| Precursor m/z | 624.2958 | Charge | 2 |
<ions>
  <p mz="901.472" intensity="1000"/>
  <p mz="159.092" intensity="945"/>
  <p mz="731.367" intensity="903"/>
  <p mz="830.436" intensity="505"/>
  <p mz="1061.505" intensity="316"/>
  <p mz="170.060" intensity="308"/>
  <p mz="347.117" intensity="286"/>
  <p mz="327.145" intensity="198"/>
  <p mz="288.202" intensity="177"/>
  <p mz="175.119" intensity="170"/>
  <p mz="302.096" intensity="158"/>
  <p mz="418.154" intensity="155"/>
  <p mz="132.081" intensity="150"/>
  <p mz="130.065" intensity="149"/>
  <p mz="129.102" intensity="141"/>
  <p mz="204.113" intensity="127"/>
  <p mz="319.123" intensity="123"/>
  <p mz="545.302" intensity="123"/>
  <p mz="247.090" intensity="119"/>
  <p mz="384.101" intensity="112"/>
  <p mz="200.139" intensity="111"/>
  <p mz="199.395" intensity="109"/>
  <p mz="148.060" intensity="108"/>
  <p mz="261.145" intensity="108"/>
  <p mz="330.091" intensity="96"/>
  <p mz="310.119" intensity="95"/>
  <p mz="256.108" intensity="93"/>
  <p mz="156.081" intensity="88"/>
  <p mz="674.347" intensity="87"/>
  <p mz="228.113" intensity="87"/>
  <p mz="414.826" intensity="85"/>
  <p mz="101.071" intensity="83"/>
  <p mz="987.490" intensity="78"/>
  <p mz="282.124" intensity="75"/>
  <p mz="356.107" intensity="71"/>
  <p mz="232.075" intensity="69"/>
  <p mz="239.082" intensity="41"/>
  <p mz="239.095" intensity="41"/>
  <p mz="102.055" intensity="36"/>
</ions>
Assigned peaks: 175.119 (y1) | 288.202 (y2) | 545.302 (y4) | 674.347 (y5) | 731.367 (y6) | 830.436 (y7) | 901.472 (y8) | 1061.505 (y9) | 347.117 (b2) | 418.154 (b3) | 319.123 (a2) | 232.075 (C[+57.0215]A internal) | 101.071 (Imm-Q) | 102.055 (Imm-E) | 159.092 (Imm-W)
Candidates, best first:
#1 WC[+57.0215]AVGEQELR [high, 99%]
Explained intensity: 64% | Cleavages seen: 8 of 9 | Protein match: Lactotransferrin (LTF, P02788) | Observed mass: 1246.577 Da | Peptide ends: one end was not made by the enzyme

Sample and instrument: Derived from Homo sapiens. Sample details: material: neutrophil extracellular trap proteins (nuclease-released); treatment: A23187 (calcium ionophore); dose: 3.8 µM; time: 4 h stimulation; medium: RPMI 1640 with 2% human AB serum. Peptides were generated by digestion with trypsin. The instrument in this experiment was Q Exactive.